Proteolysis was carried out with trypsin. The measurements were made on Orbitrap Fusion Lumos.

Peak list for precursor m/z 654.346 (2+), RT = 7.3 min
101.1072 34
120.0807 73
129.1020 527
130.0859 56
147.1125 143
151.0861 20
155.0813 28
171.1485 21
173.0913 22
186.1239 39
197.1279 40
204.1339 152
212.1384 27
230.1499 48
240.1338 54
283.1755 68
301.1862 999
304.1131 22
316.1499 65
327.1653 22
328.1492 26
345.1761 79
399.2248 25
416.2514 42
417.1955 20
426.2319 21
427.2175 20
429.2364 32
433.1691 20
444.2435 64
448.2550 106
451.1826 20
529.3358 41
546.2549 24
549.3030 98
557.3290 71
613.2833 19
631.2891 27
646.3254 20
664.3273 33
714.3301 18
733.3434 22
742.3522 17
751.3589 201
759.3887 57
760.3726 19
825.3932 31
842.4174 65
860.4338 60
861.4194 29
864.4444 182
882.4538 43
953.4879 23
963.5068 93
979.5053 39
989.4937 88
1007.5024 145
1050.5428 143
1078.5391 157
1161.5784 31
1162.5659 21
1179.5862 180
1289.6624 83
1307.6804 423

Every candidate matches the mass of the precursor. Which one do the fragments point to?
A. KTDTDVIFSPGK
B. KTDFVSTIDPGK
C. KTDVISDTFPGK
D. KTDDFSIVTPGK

Candidate C: KTDVISDTFPGK. b and y ions matched to peaks: 10 for A, 10 for B, 19 for C and 10 for D.

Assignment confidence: 99%
Identified fragments:
mz,ion
301.1862,y3
129.1020,y1-H2O
1307.6804,precursor
751.3589,y7
864.4444,y8
1179.5862,y11
1078.5391,y10
204.1339,y2
1007.5024,b9
147.1125,y1
448.2550,y4
549.3030,y5
963.5068,y9
989.4937,b9-H2O
345.1761,b3
120.0807,imm(F)
557.3290,b5
283.1755,y3-H2O
842.4174,b8-H2O
316.1499,internal TDV
444.2435,b4
860.4338,b8
759.3887,b7
130.0859,y1-NH3
230.1499,b2
416.2514,a4
529.3358,a5
979.5053,a9
186.1239,y2-H2O
101.1072,a1
664.3273,y6
429.2364,internal TDVI
1161.5784,b11
155.0813,internal PG
212.1384,b2-H2O
328.1492,b3-NH3
304.1131,internal SDT
733.3434,y7-H2O
327.1653,b3-H2O
426.2319,b4-H2O
1162.5659,y11-NH3
427.2175,b4-NH3
417.1955,internal ISDT
451.1826,internal SDTF